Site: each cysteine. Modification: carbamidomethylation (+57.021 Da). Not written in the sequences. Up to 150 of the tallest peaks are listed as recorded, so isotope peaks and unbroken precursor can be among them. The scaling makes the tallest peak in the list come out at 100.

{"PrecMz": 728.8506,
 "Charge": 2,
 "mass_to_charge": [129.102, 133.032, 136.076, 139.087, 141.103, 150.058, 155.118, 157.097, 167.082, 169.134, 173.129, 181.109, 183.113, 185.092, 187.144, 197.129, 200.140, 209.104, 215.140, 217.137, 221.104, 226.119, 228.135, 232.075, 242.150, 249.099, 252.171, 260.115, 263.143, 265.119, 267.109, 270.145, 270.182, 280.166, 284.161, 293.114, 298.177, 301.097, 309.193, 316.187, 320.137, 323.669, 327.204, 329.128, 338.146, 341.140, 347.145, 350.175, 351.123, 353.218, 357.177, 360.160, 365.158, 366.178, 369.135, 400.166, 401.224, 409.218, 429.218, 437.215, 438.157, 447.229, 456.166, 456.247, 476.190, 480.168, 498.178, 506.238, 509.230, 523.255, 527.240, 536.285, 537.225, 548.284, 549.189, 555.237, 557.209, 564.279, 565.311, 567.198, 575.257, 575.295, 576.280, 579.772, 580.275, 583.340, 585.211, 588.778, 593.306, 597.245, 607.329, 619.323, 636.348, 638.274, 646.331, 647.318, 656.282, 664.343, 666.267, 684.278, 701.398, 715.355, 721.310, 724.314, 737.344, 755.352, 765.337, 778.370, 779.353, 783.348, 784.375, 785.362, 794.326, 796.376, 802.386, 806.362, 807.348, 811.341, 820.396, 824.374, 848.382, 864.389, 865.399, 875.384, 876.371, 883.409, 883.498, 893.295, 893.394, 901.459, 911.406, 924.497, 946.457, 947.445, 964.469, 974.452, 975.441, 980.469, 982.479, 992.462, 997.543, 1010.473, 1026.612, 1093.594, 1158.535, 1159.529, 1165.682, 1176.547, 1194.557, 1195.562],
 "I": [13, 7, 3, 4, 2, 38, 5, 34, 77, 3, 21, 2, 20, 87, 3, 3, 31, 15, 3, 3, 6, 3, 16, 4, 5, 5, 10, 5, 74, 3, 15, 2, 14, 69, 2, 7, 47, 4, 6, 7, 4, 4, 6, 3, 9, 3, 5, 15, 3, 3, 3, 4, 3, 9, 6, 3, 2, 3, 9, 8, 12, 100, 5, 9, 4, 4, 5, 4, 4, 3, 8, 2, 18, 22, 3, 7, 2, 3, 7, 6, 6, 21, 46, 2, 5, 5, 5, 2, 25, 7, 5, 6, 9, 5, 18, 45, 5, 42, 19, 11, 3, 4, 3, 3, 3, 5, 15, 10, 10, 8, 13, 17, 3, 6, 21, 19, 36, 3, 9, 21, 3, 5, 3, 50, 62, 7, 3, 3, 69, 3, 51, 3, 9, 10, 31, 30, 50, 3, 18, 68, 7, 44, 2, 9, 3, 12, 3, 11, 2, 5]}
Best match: QVVEHACSVPSLM
Posterior probability: 99%
Mods: only the fixed ones
Calculated monoisotopic mass: 1455.6850 Da
Share of listed intensity explained: 62%
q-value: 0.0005
Protein's organism: Caenorhabditis elegans
Termini: one end was not made by the enzyme
Stretches of unproven order: Q1-V2
Fragment ions: 447.229 y4, 185.092 internal-PS, 167.082 internal-PS-H2O, 263.143 y2, 280.166 internal-PSL-H2O, 893.394 b8-H2O, 992.462 b9-H2O, 911.406 b8, 298.177 internal-PSL, 576.280 b5-NH3, 647.318 b6-NH3, 1010.473 b9, 664.343 b6, 150.058 y1, 807.348 b7-NH3, 157.097 internal-PS-CO, 200.140 a2, 593.306 b5, 824.374 b7, 575.295 b5-H2O, 806.362 b7-H2O, 982.479 a9, 646.331 b6-H2O, 228.135 b2, 350.175 y3, 209.104 internal-HA, 267.109 internal-EH, 1176.547 b11-H2O, 338.146 internal-EHA, 366.178 internal-VEH, 636.348 a6, 429.218 y4-H2O, 456.247 b4, 437.215 internal-VEHA, 565.311 a5, 883.409 a8, 796.376 a7, 327.204 b3, 309.193 b3-H2O, 369.135 internal-HAC, 456.166 internal-HACS, 249.099 internal-EH-H2O, 498.178 internal-EHAC, 864.389 y8, 232.075 internal-AC, 323.669 b6-H2O²⁺, 320.137 internal-EHA-H2O, 169.134 internal-VP-CO, 197.129 internal-VP, 865.399 y8 iso1, 588.778 b11-H2O²⁺, 181.109 internal-HA-CO, 284.161 internal-SVP, 1194.557 b11

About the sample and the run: The specimen is from Caenorhabditis elegans. Enzyme: chymotrypsin.